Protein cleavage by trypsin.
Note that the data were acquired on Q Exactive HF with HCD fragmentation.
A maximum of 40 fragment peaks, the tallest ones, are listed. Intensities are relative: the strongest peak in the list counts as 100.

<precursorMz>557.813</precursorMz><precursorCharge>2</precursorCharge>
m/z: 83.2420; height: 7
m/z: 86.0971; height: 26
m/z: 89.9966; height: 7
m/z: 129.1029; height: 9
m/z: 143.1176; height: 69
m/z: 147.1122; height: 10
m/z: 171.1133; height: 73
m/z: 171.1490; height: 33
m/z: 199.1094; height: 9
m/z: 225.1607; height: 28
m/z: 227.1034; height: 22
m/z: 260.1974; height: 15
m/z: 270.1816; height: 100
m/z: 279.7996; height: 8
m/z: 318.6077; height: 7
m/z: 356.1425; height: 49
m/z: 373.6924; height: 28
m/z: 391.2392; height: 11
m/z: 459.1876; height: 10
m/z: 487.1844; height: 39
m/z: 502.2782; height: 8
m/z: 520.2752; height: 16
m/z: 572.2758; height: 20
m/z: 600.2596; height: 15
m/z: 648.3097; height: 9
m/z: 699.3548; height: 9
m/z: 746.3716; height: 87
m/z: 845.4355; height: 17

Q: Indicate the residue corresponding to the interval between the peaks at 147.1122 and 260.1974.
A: Observed 113.0852, residue mass 113.0841, matched to leucine or isoleucine (L/I).

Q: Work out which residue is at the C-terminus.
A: Lysine, K.

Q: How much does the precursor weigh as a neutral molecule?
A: Taking the proton mass 1.00728 off the m/z and then multiplying by 2 gives 1113.611 Da.

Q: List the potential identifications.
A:
* GLVVPEEMLK (very strong, 99%)

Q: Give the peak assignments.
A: 86.0971: imm L/I; 129.1029: y1-H2O; 143.1176: a2; 147.1122: y1; 171.1133: b2; 199.1094: int PE-CO; 227.1034: int PE; 260.1974: y2; 270.1816: b3; 373.6924: y6++; 391.2392: y3; 487.1844: int PEEM; 502.2782: y4-H2O; 520.2752: y4; 746.3716: y6; 845.4355: y7

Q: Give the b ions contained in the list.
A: b2 and b3.

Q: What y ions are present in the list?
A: y1, y2, y3, y4, y6 and y7.